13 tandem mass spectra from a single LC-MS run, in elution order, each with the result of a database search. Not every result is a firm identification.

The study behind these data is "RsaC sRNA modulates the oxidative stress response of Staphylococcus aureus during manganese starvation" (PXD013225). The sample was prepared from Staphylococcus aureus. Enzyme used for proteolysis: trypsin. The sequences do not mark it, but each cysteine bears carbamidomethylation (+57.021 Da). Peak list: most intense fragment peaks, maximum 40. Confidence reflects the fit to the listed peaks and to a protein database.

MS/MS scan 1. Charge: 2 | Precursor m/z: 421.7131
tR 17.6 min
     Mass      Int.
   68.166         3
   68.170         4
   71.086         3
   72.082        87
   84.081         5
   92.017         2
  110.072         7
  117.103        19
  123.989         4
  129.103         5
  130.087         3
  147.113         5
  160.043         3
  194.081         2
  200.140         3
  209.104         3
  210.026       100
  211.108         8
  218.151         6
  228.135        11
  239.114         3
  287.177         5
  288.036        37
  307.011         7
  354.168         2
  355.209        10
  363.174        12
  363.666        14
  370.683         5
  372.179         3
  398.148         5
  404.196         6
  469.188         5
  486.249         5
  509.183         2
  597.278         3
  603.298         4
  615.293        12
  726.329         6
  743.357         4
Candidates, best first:
1. VQEMHAK - very strong
Error: +0.0 ppm
Assigned peaks: 72.08 imm V; 84.08 imm K-NH3; 110.07 imm H; 129.10 y1-H2O; 130.09 y1-NH3; 147.11 y1; 200.14 a2; 209.10 internal HA; 211.11 b2-NH3; 218.15 y2; 228.14 b2; 355.21 y3; 363.17 y6-H2O 2+; 363.67 y6-NH3 2+; 372.18 y6 2+; 398.15 internal EMH; 469.19 internal EMHA; 486.25 y4; 597.28 y5-H2O; 615.29 y5; 726.33 y6-NH3; 743.36 y6

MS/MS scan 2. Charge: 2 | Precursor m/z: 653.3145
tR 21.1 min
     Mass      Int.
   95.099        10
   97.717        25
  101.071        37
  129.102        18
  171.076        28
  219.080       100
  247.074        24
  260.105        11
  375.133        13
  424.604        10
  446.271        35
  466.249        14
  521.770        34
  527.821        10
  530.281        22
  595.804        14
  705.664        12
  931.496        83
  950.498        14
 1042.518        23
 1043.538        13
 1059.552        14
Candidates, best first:
1. DMQGSNQVGNKK - strong
Error: +0.1 ppm
Assigned peaks: 101.07 imm Q; 129.10 y1-H2O; 219.08 a2; 247.07 b2; 260.11 internal MQ; 375.13 b3; 446.27 y4; 466.25 y9 2+; 521.77 y10-NH3 2+; 530.28 y10 2+; 595.80 y11 2+; 931.50 y9; 1042.52 y10-NH3; 1059.55 y10

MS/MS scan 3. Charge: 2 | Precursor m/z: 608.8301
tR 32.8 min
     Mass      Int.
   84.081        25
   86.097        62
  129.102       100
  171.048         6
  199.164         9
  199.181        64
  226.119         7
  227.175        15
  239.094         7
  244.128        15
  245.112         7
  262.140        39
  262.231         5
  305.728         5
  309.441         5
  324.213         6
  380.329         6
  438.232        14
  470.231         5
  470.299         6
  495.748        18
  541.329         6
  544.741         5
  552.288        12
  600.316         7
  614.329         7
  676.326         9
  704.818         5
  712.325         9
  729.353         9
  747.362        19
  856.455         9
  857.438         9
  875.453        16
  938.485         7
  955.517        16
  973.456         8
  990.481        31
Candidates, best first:
1. IIDKANSNVKD - very strong
Error: -0.2 ppm
Assigned peaks: 84.08 imm K-NH3; 86.10 imm L/I; 199.18 a2; 227.18 b2; 244.13 y2-H2O; 245.11 y2-NH3; 262.14 y2; 438.23 y8 2+; 470.30 b4; 495.75 y9 2+; 541.33 b5; 552.29 y10 2+; 600.32 p-NH3 2+; 676.33 y6; 729.35 y7-H2O; 747.36 y7; 856.46 b8; 857.44 y8-H2O; 875.45 y8; 938.49 b9-NH3; 955.52 b9; 973.46 y9-NH3; 990.48 y9

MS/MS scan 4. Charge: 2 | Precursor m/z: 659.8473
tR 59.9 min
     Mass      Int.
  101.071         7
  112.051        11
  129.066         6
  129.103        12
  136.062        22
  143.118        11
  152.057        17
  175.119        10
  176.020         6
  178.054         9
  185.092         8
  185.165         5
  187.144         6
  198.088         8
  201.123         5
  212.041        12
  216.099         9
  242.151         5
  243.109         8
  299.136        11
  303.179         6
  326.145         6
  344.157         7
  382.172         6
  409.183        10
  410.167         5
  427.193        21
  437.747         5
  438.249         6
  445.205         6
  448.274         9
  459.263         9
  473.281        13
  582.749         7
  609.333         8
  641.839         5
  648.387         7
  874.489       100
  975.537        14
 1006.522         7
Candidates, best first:
1. GANTTPETVSLTK - very strong
Error: +1.8 ppm
Assigned peaks: 101.07 a2; 129.07 b2; 129.10 y1-H2O; 198.09 internal NT-H2O; 201.12 internal TV; 216.10 internal NT; 243.11 b3; 326.15 b4-H2O; 344.16 b4; 427.19 b5-H2O; 437.75 y8 2+; 445.21 b5; 448.27 y4; 648.39 y6; 874.49 y8; 975.54 y9

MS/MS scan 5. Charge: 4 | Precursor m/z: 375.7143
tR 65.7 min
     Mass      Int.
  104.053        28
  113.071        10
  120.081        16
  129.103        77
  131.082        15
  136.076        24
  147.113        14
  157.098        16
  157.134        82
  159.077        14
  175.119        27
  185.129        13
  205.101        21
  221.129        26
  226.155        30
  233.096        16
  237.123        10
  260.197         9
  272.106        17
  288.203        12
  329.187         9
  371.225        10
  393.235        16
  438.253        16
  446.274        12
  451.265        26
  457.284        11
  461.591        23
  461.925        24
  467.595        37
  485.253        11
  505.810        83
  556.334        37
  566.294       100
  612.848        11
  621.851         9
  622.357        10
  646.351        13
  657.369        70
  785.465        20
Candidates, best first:
1. VGTMTPKKPNSALR - very strong
Error: -0.6 ppm
Assigned peaks: 104.05 imm M; 129.10 a2; 131.08 internal GT-CO; 157.10 b2; 157.13 internal AL-CO; 159.08 internal GT; 175.12 y1; 185.13 internal AL; 205.10 internal TM-CO; 226.16 internal PK; 233.10 internal TM; 288.20 y2; 329.19 y6 2+; 371.23 y10 3+; 393.24 y7 2+; 446.27 y4; 457.28 y8 2+; 467.60 y13 3+; 505.81 y9 2+; 556.33 y10 2+; 612.85 y11-H2O 2+; 621.85 y11 2+; 622.36 y11 2+ M+1; 657.37 y6; 785.47 y7

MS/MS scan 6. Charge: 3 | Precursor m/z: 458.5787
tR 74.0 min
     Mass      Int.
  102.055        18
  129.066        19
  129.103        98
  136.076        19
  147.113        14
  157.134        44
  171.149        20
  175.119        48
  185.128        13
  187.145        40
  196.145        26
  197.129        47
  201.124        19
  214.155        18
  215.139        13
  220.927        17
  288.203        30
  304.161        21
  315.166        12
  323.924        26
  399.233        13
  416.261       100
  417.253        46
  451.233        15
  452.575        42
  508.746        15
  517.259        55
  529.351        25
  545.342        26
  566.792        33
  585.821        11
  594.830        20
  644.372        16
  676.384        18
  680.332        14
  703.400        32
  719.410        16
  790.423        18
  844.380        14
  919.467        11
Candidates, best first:
1. QIVNENMKIER - very strong
Error: +0.7 ppm
Assigned peaks: 102.06 imm E; 175.12 y1; 214.16 a2; 304.16 y2; 399.23 y3-H2O; 451.23 y7-H2O 2+; 452.58 p-H2O 3+; 508.75 y8-NH3 2+; 517.26 y8 2+; 545.34 y4; 566.79 y9 2+; 676.38 y5; 680.33 b6-H2O; 790.42 y6; 919.47 y7

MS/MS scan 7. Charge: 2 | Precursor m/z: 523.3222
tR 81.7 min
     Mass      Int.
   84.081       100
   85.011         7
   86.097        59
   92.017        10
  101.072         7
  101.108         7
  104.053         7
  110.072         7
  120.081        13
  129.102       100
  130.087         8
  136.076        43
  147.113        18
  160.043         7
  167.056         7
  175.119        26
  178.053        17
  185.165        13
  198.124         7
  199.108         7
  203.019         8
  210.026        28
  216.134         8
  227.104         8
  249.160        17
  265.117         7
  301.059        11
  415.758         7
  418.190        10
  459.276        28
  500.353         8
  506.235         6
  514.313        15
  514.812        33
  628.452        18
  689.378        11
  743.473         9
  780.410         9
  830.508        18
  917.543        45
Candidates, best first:
1. KSSDKLIVR - very strong
Error: +0.7 ppm
Assigned peaks: 84.08 imm K-NH3; 86.10 imm L/I; 101.11 a1; 175.12 y1; 198.12 b2-H2O; 199.11 b2-NH3; 216.13 b2; 415.76 y7 2+; 418.19 b4; 459.28 y8 2+; 500.35 y4; 514.31 p-H2O 2+; 514.81 p-NH3 2+; 628.45 y5; 743.47 y6; 830.51 y7; 917.54 y8

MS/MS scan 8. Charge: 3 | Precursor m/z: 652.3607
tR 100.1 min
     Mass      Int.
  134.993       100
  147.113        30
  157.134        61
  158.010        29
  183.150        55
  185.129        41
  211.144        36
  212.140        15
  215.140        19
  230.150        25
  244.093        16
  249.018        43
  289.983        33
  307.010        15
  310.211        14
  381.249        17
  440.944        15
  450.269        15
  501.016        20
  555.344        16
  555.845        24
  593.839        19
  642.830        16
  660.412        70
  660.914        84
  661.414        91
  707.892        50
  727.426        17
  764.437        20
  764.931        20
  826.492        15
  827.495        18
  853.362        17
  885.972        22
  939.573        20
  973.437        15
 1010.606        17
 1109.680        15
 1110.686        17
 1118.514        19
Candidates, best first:
1. LANEILDAANNTGGAVKKR - weak
Assigned peaks: 157.13 a2; 185.13 b2; 593.84 y12 2+; 642.83 y13-NH3 2+; 707.89 y14 2+; 764.44 y15 2+; 885.97 y17 2+

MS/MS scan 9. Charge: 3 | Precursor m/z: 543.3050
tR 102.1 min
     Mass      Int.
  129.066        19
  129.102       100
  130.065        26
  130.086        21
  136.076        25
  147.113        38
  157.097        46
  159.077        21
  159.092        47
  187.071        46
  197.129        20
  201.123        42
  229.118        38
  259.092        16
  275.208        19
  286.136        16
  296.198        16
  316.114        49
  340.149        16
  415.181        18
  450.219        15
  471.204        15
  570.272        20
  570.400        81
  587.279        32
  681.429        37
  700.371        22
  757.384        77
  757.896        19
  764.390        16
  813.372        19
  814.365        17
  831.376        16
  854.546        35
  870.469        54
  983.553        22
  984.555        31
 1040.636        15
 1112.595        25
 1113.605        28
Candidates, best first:
1. QCSIVWGVQPVVKK - strong
Error: +1.0 ppm
Assigned peaks: 129.10 y1-H2O; 130.09 y1-NH3; 147.11 y1; 159.09 imm W; 275.21 y2; 296.20 internal PVV; 471.20 b4-H2O; 570.27 b5-H2O; 570.40 y5; 681.43 y6-NH3; 813.37 b7-H2O; 814.37 b7-NH3; 831.38 b7; 854.55 y8; 1040.64 y9
Probable co-eluting peptide: VGEEVEIIGLHDTSK (3+), giving 157.10 b2; 415.18 b4; 450.22 y4; 587.28 y5; 757.38 y7; 870.47 y8; 983.55 y9; 1112.60 y10

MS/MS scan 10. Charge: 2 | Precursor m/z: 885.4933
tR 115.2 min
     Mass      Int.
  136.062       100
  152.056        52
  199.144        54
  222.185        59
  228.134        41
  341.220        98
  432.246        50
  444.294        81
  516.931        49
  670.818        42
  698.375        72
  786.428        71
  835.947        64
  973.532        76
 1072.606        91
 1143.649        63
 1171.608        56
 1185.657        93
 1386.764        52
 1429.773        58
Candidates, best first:
1. VVGQDKAVDLVSDAVVR - strong
Error: +2.1 ppm
Assigned peaks: 199.14 b2; 444.29 y4; 698.38 b7; 786.43 y15 2+; 835.95 y16 2+; 973.53 y9; 1072.61 y10; 1143.65 y11; 1386.76 y13

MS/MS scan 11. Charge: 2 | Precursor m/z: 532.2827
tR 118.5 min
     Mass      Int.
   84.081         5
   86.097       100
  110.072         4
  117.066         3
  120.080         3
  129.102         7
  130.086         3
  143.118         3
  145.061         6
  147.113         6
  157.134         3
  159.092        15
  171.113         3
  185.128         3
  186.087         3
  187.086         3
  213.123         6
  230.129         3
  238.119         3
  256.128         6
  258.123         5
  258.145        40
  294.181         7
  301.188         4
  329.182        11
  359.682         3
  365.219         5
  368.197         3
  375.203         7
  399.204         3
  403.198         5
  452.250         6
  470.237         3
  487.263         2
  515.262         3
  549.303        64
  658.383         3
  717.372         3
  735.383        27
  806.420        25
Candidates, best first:
1. SGLAWPSAFK - very strong
Error: +1.0 ppm
Assigned peaks: 84.08 imm K-NH3; 86.10 imm L/I; 117.07 a2; 120.08 imm F; 129.10 y1-H2O; 130.09 y1-NH3; 143.12 internal GL-CO; 145.06 b2; 147.11 y1; 157.13 internal LA-CO; 159.09 imm W; 171.11 internal GL; 185.13 internal LA; 230.13 internal AW-CO; 238.12 internal PSA-H2O; 256.13 internal PSA; 258.12 internal AW; 258.15 b3; 294.18 y2; 301.19 a4; 329.18 b4; 359.68 y6-NH3 2+; 365.22 y3; 368.20 y6 2+; 403.20 internal PSAF; 452.25 y4; 487.26 a5; 515.26 b5; 549.30 y5; 717.37 y6-H2O; 735.38 y6; 806.42 y7

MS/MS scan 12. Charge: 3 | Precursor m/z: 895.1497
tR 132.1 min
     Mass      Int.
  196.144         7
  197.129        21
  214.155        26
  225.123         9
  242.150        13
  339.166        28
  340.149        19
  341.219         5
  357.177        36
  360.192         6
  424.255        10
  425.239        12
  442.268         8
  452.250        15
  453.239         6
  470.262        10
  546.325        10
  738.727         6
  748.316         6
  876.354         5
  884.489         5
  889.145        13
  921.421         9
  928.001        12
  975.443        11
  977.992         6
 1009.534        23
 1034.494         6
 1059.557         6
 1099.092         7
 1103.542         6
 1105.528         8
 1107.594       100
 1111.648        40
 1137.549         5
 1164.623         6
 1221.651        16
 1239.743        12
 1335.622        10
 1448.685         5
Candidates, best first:
1. QIDIPVYSEGDQVKPQQIVTNALK - strong
Error: +1.6 ppm
Assigned peaks: 197.13 internal PV; 214.16 a2; 225.12 b2-NH3; 242.15 b2; 339.17 b3-H2O; 340.15 b3-NH3; 357.18 b3; 360.19 internal PVY; 425.24 internal DIPV; 442.27 a4; 452.25 b4-H2O; 453.24 b4-NH3; 470.26 b4; 546.33 y5; 884.49 y16 2+; 889.15 p-H2O 3+; 928.00 y17 2+; 1009.53 y18 2+; 1107.59 y20 2+; 1111.65 y10; 1221.65 y22 2+; 1239.74 y11
Probable co-eluting peptide: GLGLLTEAIKDDQMER (2+), giving 341.22 b4; 1034.49 y8; 1105.53 y9; 1335.62 y11

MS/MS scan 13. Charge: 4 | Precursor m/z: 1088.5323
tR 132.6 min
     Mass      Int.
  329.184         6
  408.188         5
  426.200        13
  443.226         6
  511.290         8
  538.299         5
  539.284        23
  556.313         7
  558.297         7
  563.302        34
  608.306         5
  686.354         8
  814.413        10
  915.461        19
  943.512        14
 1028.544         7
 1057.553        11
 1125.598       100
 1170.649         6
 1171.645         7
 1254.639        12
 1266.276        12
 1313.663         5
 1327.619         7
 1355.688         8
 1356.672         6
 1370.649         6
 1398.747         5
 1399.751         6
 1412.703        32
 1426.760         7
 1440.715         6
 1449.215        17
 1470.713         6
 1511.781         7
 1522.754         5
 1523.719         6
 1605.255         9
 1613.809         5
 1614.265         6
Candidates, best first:
1. QLSNISYTNNATFPAYHRPTSPDYTVGTEPLTQQTYFK - strong
Error: +3.0 ppm
Assigned peaks: 329.18 b3; 426.20 b4-NH3; 443.23 b4; 538.30 b5-H2O; 539.28 b5-NH3; 556.31 b5; 558.30 y4; 563.30 y9 2+; 686.35 y5; 814.41 y6; 915.46 y7; 1028.54 y8; 1125.60 y9; 1254.64 y10; 1355.69 y11; 1370.65 y36 3+; 1412.70 y12; 1449.22 y25 2+; 1511.78 y13; 1522.75 y26 2+; 1605.26 b29-NH3 2+